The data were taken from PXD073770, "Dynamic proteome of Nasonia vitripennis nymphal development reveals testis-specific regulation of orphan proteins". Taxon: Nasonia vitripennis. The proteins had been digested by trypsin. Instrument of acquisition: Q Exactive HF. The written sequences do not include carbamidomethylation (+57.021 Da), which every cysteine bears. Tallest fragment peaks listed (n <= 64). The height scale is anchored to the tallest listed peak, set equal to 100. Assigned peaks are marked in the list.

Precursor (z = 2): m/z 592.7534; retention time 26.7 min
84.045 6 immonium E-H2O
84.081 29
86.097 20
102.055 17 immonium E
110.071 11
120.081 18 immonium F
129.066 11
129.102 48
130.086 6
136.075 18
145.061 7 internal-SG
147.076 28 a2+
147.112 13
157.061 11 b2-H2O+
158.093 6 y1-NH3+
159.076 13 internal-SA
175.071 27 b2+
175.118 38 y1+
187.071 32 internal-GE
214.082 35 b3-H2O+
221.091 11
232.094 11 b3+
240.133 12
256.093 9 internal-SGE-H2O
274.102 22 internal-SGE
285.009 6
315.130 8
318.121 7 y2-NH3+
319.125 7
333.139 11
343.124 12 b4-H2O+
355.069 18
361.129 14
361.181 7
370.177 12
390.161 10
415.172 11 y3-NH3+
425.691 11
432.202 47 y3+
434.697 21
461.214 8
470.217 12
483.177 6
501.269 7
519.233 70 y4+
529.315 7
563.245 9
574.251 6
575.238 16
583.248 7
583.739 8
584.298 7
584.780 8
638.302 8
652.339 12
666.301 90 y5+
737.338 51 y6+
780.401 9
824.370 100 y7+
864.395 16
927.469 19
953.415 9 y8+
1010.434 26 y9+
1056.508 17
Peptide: SSGESAFSPCR (prob. 99%)
Calculated monoisotopic mass: 1183.4928 Da
Precursor mass error: -0.5 ppm
Bonds covered: 8 of 10
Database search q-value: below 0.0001
Precursor neutral mass: 1183.492 Da
Residues the ladder does not order: P9-C10